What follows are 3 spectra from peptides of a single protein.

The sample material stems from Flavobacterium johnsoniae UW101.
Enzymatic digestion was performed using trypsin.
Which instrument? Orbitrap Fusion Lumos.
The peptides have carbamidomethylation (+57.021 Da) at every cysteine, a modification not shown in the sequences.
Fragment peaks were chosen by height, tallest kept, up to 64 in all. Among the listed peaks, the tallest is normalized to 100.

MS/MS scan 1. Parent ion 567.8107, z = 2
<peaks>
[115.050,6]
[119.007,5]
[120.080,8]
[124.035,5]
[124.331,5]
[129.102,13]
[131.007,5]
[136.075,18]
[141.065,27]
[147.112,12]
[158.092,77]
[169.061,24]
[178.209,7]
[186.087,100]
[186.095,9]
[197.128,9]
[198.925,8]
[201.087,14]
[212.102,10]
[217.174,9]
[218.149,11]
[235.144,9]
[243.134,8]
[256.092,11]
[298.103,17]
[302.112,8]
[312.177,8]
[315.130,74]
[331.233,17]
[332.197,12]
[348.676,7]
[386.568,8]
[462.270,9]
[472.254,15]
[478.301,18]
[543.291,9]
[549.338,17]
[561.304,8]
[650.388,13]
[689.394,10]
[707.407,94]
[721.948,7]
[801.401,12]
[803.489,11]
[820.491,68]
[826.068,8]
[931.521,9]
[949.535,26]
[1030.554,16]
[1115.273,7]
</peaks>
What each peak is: {"y1 +K": 147.11, "y2 +A": 218.15, "y3 +L": 331.23, "y4 +F": 478.30, "y5 +A": 549.34, "y6 +T": 650.39, "y7 +G": 707.41, "y8 +I": 820.49, "y9 +E": 949.54, "b2 +NA": 186.09, "b3 +E": 315.13, "y1-H2O": 129.10, "y7-H2O": 689.39, "y9-H2O": 931.52, "b2-NH3": 169.06, "b3-NH3": 298.10, "a2": 158.09, "internal AE": 201.09, "internal EI": 243.13, "internal AFL": 332.20, "Imm-F": 120.08}
Best hit: NAEIGTAFLAK (prob. 99%)

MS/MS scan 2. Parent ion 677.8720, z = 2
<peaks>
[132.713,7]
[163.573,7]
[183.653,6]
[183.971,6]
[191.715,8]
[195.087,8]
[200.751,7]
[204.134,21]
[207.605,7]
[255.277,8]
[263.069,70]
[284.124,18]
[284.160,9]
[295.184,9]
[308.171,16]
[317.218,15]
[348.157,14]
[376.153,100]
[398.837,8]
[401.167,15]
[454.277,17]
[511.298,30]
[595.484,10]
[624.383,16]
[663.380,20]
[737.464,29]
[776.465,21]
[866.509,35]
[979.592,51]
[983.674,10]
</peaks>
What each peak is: {"y2 +GK": 204.13, "y3 +I": 317.22, "y4 +H": 454.28, "y5 +G": 511.30, "y6 +L": 624.38, "y7 +L": 737.46, "y8 +E": 866.51, "y9 +L": 979.59, "b2 +M[+15.9949]D": 263.07, "b3 +I": 376.15, "a3": 348.16, "internal GH": 195.09, "internal LGH": 308.17}
Best hit: M[+15.9949]DILELLGHIGK (prob. 99%)

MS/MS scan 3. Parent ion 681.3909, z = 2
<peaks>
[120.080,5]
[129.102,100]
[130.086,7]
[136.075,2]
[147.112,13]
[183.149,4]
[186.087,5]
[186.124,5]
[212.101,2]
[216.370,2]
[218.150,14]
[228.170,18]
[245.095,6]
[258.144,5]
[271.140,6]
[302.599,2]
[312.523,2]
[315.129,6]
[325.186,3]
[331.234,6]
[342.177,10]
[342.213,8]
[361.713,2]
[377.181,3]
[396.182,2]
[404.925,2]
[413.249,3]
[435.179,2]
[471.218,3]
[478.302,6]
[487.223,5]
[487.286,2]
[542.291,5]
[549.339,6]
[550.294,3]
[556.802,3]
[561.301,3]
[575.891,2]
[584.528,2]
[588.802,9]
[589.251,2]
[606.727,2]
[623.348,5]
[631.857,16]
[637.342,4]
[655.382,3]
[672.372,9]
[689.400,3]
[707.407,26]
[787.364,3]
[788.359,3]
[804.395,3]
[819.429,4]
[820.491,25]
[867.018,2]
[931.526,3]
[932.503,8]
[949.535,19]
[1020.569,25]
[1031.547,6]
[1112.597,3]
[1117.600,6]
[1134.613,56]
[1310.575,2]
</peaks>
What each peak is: {"y1 +K": 147.11, "y2 +A": 218.15, "y3 +L": 331.23, "y4 +F": 478.30, "y5 +A": 549.34, "y7 +GT": 707.41, "y8 +I": 820.49, "y9 +E": 949.54, "y10 +A": 1020.57, "y11 +N": 1134.61, "y12^2+ +K": 631.86, "b2 +VK": 228.17, "b3 +N": 342.21, "b4 +A": 413.25, "b5 +E": 542.29, "b6 +I": 655.38, "b10": 1031.55, "y1-H2O": 129.10, "y1-NH3": 130.09, "y7-H2O": 689.40, "y9-H2O": 931.53, "y9-NH3": 932.50, "y12-NH3^2+": 623.35, "b3-NH3": 325.19, "internal NA": 186.09, "internal NAE": 315.13, "internal GTAF": 377.18, "Imm-F": 120.08}
Best hit: VKNAEIGTAFLAK (prob. 99%)

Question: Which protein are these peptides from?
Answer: Peptidyl-prolyl cis-trans isomerase (Fjoh_3911, A5FCZ3).

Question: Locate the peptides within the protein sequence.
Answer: MDILELLGHIGK (1-12), VKNAEIGTAFLAK (81-93), NAEIGTAFLAK (83-93).

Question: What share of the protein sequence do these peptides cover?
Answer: The protein has 208 residues and they cover 25 of them (12%).